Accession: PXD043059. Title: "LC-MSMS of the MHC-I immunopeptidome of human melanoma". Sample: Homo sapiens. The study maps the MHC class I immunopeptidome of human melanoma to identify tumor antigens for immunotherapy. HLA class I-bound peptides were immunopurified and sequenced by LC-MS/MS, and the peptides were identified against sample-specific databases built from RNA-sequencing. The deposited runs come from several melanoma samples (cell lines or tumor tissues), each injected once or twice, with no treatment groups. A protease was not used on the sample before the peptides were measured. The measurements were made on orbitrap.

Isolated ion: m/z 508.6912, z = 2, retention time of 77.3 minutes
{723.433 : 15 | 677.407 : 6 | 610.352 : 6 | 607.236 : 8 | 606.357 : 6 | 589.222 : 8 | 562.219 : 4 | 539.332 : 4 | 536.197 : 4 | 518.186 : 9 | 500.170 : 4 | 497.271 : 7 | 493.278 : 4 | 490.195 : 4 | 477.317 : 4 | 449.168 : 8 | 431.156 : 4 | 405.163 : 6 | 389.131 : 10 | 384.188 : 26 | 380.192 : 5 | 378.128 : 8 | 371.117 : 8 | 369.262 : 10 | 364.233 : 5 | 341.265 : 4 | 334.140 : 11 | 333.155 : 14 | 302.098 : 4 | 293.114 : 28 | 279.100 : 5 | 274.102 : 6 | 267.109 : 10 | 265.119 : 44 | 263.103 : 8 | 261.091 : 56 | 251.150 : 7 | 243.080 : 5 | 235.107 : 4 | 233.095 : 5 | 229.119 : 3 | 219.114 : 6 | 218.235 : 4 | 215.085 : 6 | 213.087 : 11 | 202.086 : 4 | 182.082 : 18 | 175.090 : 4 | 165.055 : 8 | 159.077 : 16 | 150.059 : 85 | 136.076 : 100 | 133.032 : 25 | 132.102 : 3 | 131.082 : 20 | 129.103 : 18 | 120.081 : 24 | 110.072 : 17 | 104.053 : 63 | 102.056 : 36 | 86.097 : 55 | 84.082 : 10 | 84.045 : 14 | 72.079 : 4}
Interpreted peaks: 84.045 [imm E-H2O], 102.056 [imm E], 104.053 [imm M], 120.081 [imm F], 131.082 [a2], 150.059 [y1], 159.077 [b2], 261.091 [y2-H2O], 274.102 [b3], 279.100 [y2], 302.098 [ADD internal], 334.140 [DFA internal], 371.117 [b4-H2O], 378.128 [DDF internal], 389.131 [b4], 449.168 [ADDF internal], 500.170 [precursor-NH3^2+], 518.186 [b5-H2O], 536.197 [b5], 589.222 [b6-H2O], 607.236 [b6]
Possible peptides:
* SADDFAMEM: firm
Molecular formula: C41H61N9O17S2; Monoisotopic mass: 1015.3627 Da; Error: +5.1 ppm; Explained intensity: 43%; Bonds covered: 7 of 8; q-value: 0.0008; Protein match: Integrator complex subunit 12 (INTS12, Q96CB8); Position in protein: 150-158; Taxon: Homo sapiens; Measured neutral mass: 1015.368 Da